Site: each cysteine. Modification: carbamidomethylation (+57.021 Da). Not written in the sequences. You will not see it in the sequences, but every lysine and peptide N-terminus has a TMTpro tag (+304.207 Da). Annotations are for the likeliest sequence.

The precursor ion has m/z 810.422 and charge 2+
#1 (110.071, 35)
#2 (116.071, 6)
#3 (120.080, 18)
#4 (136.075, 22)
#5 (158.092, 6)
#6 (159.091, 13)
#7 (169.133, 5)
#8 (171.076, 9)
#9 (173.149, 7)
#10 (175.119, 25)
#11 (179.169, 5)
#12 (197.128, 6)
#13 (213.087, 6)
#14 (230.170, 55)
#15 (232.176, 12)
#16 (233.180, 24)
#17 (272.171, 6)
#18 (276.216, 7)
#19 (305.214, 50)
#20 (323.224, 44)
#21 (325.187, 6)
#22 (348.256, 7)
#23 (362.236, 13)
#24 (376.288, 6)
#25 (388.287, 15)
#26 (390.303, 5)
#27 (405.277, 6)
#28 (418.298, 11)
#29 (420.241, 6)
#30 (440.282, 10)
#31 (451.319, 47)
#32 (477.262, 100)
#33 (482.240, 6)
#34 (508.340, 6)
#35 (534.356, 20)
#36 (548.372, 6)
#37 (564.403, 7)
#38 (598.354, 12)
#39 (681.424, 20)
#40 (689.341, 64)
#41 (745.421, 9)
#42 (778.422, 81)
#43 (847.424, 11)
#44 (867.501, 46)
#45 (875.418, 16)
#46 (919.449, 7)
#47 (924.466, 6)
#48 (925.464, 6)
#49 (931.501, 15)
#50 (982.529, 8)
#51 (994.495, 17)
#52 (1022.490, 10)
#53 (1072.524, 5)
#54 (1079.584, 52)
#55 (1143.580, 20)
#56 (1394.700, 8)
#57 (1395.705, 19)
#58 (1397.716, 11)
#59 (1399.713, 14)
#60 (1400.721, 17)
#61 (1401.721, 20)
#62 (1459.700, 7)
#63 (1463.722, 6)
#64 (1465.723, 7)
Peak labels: 451.319 y1, 598.354 y2, 745.421 y3, 931.501 y4, 1143.580 y6, 362.236 b1, 477.262 b2, 689.341 b4, 875.418 b5, 1022.490 b6, 534.356 y2-64, 681.424 y3-64, 867.501 y4-64, 982.529 y5-64, 1079.584 y6-64, 847.424 a5, 994.495 a6, 778.422 prec-64(2+), 120.080 imm. F, 159.091 imm. W, 305.214 cleaved tag
Possible identities:
- GDPN[+0.9840]WFM[+15.9949]K 98%
Matched intensity: 56% | Bonds covered: 6 of 7 | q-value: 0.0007 | From protein: Transgelin (TAGLN, Q01995) | Protein positions: 147-154 | Protein's organism: Homo sapiens

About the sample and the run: The sample originates from Homo sapiens. The proteins had been digested by trypsin. Acquisition details: instrument Orbitrap Exploris 480, fragmentation HCD.